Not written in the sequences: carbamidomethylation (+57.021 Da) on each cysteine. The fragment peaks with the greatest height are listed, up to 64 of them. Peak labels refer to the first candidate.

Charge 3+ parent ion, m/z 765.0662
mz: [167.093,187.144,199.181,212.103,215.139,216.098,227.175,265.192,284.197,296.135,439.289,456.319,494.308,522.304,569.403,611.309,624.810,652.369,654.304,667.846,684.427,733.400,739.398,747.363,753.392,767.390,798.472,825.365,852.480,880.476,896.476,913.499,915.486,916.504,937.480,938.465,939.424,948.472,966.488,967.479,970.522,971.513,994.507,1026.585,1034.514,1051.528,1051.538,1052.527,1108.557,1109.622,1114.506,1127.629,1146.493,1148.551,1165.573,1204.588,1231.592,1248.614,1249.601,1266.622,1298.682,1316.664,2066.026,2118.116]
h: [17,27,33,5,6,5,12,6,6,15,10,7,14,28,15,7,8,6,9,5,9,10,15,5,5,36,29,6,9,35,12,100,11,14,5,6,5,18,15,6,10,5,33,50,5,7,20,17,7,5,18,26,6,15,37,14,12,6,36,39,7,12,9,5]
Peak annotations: 994.507 [b18-H2O^2+] | 522.304 [y4] | 187.144 [a2] | 948.472 [y8-H2O] | 966.488 [y8] | 1051.528 [b19-NH3^2+] | 215.139 [b2] | 971.513 [b9]
Proposed peptides:
1) LTN[+0.9840]VTLEQALDKICGNFSLR (less likely)
2) LTNVTLEQALDKICGNFSLR isolated at M+1 (less likely)
3) LTNVTLEQALDKICGN[+0.9840]FSLR (less likely)
Deamidation and a 13C precursor both add about 1 Da.
Measured neutral mass: 2292.177 Da

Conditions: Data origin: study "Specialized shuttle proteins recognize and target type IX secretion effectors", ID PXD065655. Species: Flavobacterium johnsoniae. Enzymatic digestion was performed using trypsin. Acquisition instrument: Q Exactive Plus. Fragments with a clear isotope pattern were recalculated as singly charged ions.